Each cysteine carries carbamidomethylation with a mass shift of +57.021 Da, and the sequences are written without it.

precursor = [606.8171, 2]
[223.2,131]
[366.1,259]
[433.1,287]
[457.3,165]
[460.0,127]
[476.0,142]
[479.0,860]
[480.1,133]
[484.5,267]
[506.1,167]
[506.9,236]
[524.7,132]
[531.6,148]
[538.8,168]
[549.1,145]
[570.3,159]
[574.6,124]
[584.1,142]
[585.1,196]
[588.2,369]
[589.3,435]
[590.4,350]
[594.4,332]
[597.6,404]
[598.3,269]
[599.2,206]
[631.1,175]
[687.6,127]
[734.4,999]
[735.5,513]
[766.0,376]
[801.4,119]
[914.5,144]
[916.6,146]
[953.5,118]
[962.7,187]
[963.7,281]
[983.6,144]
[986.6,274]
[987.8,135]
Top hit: SYDLPFITTR (prob. 0.90)
PTMs: none
Calculated monoisotopic mass: 1211.6186 Da
Error: +0.8 ppm
Cleavages seen: 3 of 9
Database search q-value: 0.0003
Neutral mass: 1211.620 Da
Labelled peaks: 734.4: y6+ | 479.0: b4+ | 735.5: y6+ iso1 | 597.6: precursor-H2O++ | 366.1: b3+ | 962.7: y8+ | 480.1: b4+ iso1 | 223.2: a2+

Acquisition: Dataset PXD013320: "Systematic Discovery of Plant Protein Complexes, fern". Organism of origin: Ceratopteris richardii. Native protein complexes of fern (Ceratopteris richardii) frond extract were separated by size exclusion chromatography to profile co-fractionating proteins. Runs are consecutive fractions of a single separation, with no treatment comparison. Sample details: run type: fraction series; material: frond extract; extract: native extract, size exclusion chromatography. Protein cleavage by trypsin. Instrument used: Orbitrap Fusion. Expect fragment mass errors of up to 0.5 m/z.